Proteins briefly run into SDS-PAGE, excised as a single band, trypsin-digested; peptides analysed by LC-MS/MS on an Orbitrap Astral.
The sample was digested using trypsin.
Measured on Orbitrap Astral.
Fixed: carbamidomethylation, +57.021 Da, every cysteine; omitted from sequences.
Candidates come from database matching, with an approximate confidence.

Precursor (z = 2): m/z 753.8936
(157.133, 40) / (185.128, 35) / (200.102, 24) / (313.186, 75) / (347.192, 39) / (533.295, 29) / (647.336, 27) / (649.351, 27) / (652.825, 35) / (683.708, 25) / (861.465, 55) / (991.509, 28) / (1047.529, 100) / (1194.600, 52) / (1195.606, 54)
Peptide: LAQFGETLNSVAEK (prob. 99%)
PTMs: none | Chemical formula: C66H107N17O23 | Error: +0.0 ppm | Observed mass: 1505.773 Da
Peak assignments: y3 (347.19) | y5 (533.30) | y6 (647.34) | y8 (861.47) | y10 (1047.53) | y11 (1194.60) | b2 (185.13) | b3 (313.19) | y12-H2O²⁺ (652.83) | a2 (157.13) | int AQ (200.10) | y11 isotope (1195.61)